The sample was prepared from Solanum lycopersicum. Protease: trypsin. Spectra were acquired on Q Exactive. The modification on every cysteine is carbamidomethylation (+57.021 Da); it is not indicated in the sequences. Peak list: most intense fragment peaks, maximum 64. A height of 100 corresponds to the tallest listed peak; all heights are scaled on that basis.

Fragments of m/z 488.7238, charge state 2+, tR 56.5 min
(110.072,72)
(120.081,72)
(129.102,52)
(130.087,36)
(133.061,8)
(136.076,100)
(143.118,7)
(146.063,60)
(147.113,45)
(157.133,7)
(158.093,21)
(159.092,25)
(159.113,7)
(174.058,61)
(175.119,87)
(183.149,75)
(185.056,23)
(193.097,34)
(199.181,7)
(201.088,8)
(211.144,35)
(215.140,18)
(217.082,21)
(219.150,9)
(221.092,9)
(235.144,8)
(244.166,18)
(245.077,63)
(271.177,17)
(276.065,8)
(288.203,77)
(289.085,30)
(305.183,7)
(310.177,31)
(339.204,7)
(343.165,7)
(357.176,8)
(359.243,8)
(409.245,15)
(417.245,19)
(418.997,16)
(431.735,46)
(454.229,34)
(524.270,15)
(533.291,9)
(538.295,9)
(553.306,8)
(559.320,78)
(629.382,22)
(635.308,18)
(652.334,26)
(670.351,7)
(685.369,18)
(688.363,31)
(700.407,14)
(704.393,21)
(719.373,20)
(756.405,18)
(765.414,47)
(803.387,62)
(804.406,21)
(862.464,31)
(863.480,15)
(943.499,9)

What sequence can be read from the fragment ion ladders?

The precursor sits at m/z 488.7238 with charge 2+, so the neutral mass is 975.433 Da.

y ladder, read from the C-terminal end, beginning with water plus a proton (19.018):
y1 175.119: +156.101 = R
y2 288.203: +113.084 = L/I
y3 417.245: +129.042 = E
y5 559.320: +142.075 = tentatively A + A
y6 688.363: +129.043 = E
y7 803.387: +115.024 = D
What is left from the last y ion to MH+: 173.05 = M with the terminal +42.01

b ions in order from the N-terminus, measured from a proton (1.007):
b1 174.058: +173.051 = M with the terminal +42.01
b2 289.085: +115.027 = D

That gives [Acetyl]-MDE[142.075 Da]ELR; these steps do not settle the rest. I and L are not distinguished.

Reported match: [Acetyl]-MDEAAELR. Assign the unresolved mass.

The gap of 142.075 is AA, calculated 142.074.
The peptide's calculated mass is 975.433 Da.

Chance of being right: 99%
Explained peaks: 175.119 [y(1)]; 288.203 [y(2)]; 417.245 [y(3)]; 559.320 [y(5)]; 688.363 [y(6)]; 803.387 [y(7)]; 174.058 [b(1)]; 289.085 [b(2)]; 158.093 [y(1)-NH3]; 271.177 [y(2)-NH3]; 670.351 [y(6)-H2O]; 146.063 [a(1)]